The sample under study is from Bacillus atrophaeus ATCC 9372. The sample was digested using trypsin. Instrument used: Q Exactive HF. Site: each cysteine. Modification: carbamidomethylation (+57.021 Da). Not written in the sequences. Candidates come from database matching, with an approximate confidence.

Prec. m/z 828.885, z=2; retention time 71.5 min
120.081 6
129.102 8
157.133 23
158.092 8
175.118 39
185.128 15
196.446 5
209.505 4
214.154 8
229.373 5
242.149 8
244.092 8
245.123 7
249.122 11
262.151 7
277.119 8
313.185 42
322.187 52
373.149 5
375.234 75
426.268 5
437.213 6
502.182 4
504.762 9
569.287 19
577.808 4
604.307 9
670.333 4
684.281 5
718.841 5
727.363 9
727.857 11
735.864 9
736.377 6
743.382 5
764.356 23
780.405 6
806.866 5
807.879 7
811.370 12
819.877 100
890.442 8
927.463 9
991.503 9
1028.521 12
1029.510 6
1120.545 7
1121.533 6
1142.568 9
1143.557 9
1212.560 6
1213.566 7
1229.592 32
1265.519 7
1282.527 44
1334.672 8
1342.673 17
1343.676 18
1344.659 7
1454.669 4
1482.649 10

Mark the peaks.
120.08 F immonium, 158.09 y1-NH3, 175.12 y1, 244.09 int. NE, 245.12 y2-NH3, 249.12 a2, 262.15 y2, 277.12 b2, 373.15 b3-H2O, 375.23 y3, 504.76 y8^2+, 569.29 y9^2+, 604.31 y5, 743.38 y6-NH3, 764.36 y12^2+, 819.88 precursor-H2O^2+, 890.44 y7-NH3, 991.50 y8-NH3, 1120.55 y9-NH3, 1265.52 b10-NH3, 1282.53 b10, 1482.65 b12

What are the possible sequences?
EFNEETFRNDLSR
Certainty: confident, 99%

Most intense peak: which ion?
The signal at m/z 819.877 corresponds to precursor-H2O^2+, namely the whole peptide after loss of water.